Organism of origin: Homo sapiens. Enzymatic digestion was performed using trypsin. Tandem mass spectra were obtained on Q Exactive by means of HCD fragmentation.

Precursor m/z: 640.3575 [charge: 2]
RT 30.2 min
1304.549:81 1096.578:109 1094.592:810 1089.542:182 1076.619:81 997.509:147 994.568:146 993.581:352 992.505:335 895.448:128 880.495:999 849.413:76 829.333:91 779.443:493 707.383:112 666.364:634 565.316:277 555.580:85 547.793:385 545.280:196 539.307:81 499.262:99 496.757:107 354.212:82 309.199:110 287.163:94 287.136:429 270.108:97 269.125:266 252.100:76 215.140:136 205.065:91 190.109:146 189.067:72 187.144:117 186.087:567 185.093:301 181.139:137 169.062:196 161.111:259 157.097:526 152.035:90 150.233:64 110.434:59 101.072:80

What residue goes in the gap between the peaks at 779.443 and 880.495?
Gap: 101.052 | Match: threonine (T) | Residue mass: 101.048

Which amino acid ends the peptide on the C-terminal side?
Arginine, i.e. R.

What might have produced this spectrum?
  GQTLTLTQQQR[Label:13C(6)] [firm, 99%]

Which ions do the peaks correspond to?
{"y1": 181.139, "y2": 309.199, "y4": 565.316, "y5": 666.364, "y6": 779.443, "y7": 880.495, "y8": 993.581, "b2": 186.087, "b3": 287.136, "y9-H2O": 1076.619, "y9-NH3^2": 539.307, "b2-NH3": 169.062, "b3-H2O": 269.125, "b3-NH3": 270.108, "int. TL-CO": 187.144, "int. TL": 215.140, "Imm-Q": 101.072}